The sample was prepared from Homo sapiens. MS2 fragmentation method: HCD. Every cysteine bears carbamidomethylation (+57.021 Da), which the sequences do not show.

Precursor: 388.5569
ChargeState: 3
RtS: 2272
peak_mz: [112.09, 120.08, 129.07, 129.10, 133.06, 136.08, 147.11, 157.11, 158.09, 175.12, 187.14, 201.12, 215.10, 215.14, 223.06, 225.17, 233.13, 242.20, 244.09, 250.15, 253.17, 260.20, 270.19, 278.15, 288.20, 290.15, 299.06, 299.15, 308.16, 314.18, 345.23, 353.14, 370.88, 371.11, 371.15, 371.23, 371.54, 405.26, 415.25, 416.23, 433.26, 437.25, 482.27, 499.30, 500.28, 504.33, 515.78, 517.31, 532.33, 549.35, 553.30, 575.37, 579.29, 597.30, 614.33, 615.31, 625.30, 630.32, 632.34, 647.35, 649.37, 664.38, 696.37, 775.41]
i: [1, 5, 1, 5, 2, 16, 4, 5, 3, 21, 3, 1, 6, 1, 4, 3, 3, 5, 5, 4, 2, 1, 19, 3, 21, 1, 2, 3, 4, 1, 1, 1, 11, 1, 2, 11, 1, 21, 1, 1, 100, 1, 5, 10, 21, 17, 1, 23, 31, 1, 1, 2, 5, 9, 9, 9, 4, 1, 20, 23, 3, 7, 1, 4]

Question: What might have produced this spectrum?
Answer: RLYVDQTLR 99%

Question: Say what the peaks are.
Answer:
112.09	immonium R-NH3
136.08	immonium Y
157.11	y1-H2O
158.09	y1-NH3
175.12	y1
187.14	internal TL-CO
215.10	internal VD
215.14	internal TL
242.20	a2
244.09	internal DQ
250.15	y4-H2O^2
253.17	b2-NH3
270.19	b2
288.20	y2
308.16	y5-NH3^2
405.26	a3
415.25	b3-H2O
416.23	b3-NH3
433.26	b3
499.30	y4-H2O
500.28	y4-NH3
504.33	a4
517.31	y4
532.33	b4
614.33	y5-H2O
615.31	y5-NH3
630.32	b5-NH3
632.34	y5
647.35	b5
775.41	b6